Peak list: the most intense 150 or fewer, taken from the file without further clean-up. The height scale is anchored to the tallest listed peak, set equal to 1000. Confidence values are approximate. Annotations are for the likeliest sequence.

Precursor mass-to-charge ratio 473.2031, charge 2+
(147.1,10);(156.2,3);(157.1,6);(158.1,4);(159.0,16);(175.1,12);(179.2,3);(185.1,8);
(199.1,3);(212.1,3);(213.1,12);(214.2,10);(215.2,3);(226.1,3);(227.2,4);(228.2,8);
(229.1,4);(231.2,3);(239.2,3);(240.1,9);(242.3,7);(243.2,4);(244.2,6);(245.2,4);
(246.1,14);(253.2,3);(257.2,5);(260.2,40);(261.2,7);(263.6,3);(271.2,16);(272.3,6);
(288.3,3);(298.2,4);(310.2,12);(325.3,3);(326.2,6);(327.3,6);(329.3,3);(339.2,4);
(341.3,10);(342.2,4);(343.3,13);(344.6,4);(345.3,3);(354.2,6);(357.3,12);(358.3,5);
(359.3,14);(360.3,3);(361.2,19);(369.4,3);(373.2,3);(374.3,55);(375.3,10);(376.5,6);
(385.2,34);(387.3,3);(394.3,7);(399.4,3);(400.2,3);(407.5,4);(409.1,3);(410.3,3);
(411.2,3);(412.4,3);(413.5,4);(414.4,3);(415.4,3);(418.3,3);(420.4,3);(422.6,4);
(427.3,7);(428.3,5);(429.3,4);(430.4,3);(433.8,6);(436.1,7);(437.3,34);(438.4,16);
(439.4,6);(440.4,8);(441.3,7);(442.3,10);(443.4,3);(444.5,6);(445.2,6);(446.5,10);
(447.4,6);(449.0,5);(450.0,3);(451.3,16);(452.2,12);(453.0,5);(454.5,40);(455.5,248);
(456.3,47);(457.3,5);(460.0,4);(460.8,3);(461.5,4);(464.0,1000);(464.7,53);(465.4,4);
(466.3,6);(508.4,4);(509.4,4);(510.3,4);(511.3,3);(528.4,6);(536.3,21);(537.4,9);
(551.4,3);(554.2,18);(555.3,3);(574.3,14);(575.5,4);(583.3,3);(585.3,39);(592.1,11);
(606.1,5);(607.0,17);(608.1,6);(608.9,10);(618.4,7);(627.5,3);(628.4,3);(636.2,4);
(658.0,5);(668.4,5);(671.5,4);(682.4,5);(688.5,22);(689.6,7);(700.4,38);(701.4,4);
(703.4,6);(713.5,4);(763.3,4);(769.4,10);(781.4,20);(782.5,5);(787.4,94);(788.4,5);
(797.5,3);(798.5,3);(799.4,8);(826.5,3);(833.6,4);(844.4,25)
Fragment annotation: 585.3 y_5; 700.4 y_6; 787.4 y_7; 844.4 y_8; 385.2 y_7-H2O++; 781.4 b_8-H2O; 464.0 prec-H2O++; 701.4 y_6 isotope; 782.5 b_8-H2O isotope; 788.4 y_7 isotope
First choice: TGSDGSMYK [0.99]
Precursor error: +0.7 ppm; Intensity explained: 48%; Bond coverage: 4 of 8; Protein: Uncharacterized protein (CD630_18150, Q187C5); Species: Clostridioides difficile; Observed mass: 944.392 Da

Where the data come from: Source organism: Clostridioides difficile 630. Conditions of this sample: strain: 630Δerm; material: cells; extract: cytosolic protein fraction; medium: brain heart infusion (BHI) complex medium; time: late exponential phase; internal standard: 15N-labelled cells grown on 15N-CDCM. Enzyme: trypsin. Setup: LTQ Orbitrap Velos, CID. Low-resolution MS/MS; allow 0.5 m/z on fragment masses.